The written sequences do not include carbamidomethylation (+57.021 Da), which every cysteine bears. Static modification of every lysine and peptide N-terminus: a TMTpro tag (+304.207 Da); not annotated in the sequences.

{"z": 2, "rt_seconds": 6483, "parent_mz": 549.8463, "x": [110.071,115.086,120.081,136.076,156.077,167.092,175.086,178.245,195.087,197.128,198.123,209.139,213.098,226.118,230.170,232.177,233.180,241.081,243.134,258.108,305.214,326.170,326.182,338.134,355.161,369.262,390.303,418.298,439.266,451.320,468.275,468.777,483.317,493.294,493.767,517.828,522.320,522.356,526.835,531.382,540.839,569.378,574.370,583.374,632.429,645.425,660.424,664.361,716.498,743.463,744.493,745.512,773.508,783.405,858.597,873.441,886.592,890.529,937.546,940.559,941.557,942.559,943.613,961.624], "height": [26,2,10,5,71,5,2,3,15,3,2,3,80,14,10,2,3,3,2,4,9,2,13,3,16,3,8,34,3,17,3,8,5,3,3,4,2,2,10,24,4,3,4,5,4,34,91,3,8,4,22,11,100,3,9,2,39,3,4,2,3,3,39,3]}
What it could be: {"LLELIGH": "30%", "LIELIGH": "30%", "LLELLGH": "30%"}
Leucine and isoleucine cannot be told apart here.
Observed mass: 1097.678 Da
Assignments for the leading candidate:
773.51,b4
660.42,b3
213.10,y2
156.08,y1
886.59,b5
943.61,b6
418.30,b1
110.07,imm. H
531.38,b2
195.09,y2-18
326.18,y3
745.51,a4
305.21,intact tag
858.60,a5
390.30,a1
540.84,p-18(2+)
632.43,a3
439.27,y4
243.13,internal-LE

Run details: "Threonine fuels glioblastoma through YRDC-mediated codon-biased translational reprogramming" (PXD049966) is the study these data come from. The sample analysed here came from Homo sapiens. The study asks how threonine and the tRNA t6A-modifying enzyme YRDC support elevated translation in glioblastoma stem cells. Proteomes of patient-derived glioblastoma stem cells grown in control or threonine-altered medium were compared using multiplexed TMTpro labelling. Experimental condition: strain: GSC456; material: glioblastoma stem cells; health: glioblastoma; fraction: 04. The peptides result from digestion with trypsin. For these measurements the instrument was Orbitrap Fusion Lumos and fragmentation was done by HCD.